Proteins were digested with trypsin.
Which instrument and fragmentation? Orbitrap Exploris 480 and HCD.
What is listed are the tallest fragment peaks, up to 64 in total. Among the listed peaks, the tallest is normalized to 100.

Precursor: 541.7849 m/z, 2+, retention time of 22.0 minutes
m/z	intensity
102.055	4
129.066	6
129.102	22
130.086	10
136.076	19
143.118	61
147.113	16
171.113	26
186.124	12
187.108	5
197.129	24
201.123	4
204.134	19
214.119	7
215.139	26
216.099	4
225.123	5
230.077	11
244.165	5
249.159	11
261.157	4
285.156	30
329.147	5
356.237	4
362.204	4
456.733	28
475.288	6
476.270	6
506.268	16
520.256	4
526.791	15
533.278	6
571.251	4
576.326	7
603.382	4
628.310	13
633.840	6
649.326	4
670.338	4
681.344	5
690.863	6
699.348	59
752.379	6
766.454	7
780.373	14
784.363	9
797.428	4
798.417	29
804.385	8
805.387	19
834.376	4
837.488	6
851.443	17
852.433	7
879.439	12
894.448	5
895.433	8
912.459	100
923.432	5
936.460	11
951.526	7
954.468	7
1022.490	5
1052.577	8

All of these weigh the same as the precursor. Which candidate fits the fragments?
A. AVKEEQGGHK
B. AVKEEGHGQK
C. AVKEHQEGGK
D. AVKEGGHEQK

C.

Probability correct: 99%
Ion assignments: 147.113: y1, 204.134: y2, 261.157: y3, 784.363: y7, 912.459: y8, 456.733: y8^2, 506.268: y9^2, 171.113: b2, 879.439: b8, 936.460: b9, 129.102: y1-H2O, 130.086: y1-NH3, 186.124: y2-H2O, 187.108: y2-NH3, 894.448: y8-H2O, 895.433: y8-NH3, 805.387: b7-NH3, 143.118: a2, 851.443: a8, 533.278: precursor-NH3^2, 102.055: immonium E